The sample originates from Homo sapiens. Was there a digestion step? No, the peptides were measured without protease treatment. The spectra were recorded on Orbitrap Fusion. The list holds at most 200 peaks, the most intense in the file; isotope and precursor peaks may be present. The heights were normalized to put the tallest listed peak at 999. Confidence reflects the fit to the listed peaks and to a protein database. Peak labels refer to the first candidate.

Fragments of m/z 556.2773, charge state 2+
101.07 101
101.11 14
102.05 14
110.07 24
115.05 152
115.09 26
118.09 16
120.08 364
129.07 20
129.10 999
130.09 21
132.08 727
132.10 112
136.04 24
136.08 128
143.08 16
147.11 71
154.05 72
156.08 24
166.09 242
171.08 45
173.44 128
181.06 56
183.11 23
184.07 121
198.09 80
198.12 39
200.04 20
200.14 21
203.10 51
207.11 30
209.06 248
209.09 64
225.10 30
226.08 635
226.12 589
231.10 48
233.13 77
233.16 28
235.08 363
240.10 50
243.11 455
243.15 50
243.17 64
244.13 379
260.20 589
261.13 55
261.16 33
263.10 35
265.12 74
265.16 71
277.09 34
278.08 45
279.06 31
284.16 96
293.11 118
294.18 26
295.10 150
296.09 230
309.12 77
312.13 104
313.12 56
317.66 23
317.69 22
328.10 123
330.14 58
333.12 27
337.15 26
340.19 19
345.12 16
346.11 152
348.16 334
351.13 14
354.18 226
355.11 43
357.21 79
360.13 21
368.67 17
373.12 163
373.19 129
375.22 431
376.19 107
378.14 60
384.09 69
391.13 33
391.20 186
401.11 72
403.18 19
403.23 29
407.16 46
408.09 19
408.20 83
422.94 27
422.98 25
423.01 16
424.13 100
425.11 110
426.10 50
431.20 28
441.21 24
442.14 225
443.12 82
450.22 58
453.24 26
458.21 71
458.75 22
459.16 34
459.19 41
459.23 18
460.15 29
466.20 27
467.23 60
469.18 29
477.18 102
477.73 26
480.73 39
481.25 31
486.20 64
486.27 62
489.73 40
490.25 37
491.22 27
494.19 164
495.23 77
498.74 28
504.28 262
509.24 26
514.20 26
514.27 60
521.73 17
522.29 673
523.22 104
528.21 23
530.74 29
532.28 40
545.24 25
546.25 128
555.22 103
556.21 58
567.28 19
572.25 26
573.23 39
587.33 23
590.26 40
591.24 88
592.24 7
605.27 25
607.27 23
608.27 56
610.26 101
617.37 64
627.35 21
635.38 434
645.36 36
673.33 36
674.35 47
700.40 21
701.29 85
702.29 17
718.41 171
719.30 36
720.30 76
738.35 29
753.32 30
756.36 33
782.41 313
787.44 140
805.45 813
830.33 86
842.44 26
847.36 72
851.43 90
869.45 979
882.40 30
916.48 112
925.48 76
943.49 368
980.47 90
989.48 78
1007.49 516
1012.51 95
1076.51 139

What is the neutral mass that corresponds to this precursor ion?
First m/z − 1.00728, then × 2: 1110.540 Da.

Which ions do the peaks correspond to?
869.45 [y7+] | 805.45 [y7-CH4SO+] | 522.29 [y4+] | 226.08 [b2-NH3+] | 260.20 [y2+] | 243.11 [b2+] | 635.38 [y5+] | 375.22 [y3+] | 120.08 [imm(F)] | 348.16 [SM[Oxidation]L internal] | 782.41 [y6+] | 504.28 [y4-H2O+] | 391.20 [FDK internal] | 718.41 [y6-CH4SO+] | 132.10 [y1+] | 376.19 [LFD internal] | 312.13 [b3-H2O+] | 523.22 [M[Oxidation]LFD internal] | 477.18 [b4+] | 101.07 [imm(Q)] | 851.43 [y7-H2O+] | 980.47 [y8-NH3+] | 408.20 [M[Oxidation]LF internal] | 357.21 [y3-H2O+] | 495.23 [SM[Oxidation]LF internal] | 720.30 [b6-NH3+] | 243.17 [y2-NH3+] | 617.37 [y5-H2O+] | 330.14 [b3+] | 313.12 [b3-NH3+] | 590.26 [b5+] | 573.23 [b5-NH3+] | 490.25 [y8-H2O++] | 673.33 [b6-CH4SO+] | 459.16 [b4-H2O+] | 225.10 [b2-H2O+] | 460.15 [b4-NH3+] | 572.25 [b5-H2O+] | 101.11 [imm(K)]

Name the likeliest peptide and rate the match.
- NQSM[Oxidation]LFDKL (confidence 0.99)

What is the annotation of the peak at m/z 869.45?
The signal at m/z 869.45 corresponds to y7+, namely the last 7 residues (SMLFDKL), charge 1+.

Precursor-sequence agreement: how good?
Error +1.9 ppm vs. calculated m/z 556.2762.